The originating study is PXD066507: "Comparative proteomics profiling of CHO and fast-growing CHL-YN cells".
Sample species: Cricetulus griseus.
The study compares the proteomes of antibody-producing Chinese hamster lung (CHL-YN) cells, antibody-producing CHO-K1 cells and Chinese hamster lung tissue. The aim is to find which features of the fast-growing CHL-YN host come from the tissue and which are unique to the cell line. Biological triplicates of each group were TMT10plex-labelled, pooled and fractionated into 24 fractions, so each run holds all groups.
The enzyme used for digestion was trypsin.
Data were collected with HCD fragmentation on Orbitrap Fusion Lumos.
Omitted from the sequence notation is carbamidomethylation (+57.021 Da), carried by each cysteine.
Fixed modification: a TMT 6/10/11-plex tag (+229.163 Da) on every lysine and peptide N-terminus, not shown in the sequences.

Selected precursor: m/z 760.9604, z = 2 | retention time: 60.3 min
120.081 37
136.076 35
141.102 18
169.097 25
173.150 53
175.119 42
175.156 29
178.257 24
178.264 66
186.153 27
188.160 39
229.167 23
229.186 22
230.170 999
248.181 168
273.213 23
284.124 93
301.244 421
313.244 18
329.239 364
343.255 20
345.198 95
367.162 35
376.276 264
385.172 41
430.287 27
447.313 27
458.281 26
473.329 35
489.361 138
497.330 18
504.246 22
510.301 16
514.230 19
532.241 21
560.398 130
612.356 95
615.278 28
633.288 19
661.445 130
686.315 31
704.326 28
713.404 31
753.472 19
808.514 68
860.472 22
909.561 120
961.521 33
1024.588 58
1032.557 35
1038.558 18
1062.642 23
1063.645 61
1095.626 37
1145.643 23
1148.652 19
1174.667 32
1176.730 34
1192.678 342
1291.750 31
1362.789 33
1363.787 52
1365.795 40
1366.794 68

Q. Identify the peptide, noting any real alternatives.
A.
#1 VPADTFTALK | high

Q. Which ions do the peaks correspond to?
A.
230.170 whole tag
301.244 a1
329.239 b1
1192.678 y9
376.276 y1
489.361 y2
661.445 y4
560.398 y3
909.561 y6
612.356 b4
284.124 int PAD
808.514 y5
1024.588 y7
385.172 int PADT
120.081 immonium F
1095.626 y8
1032.557 b8
961.521 b7
1174.667 y9-H2O
713.404 b5
169.097 int PA
1145.643 b9
860.472 b6
532.241 int PADTF
633.288 int PADTFT
141.102 int PA-CO
497.330 b3

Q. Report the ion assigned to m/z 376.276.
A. Assignment for m/z 376.276: y1, i.e. the last residue (K), charge 1+.

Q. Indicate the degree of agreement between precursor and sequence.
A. The calculated value is m/z 760.9581, and the resulting error is +3.1 ppm.

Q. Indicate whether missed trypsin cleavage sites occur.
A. No, none.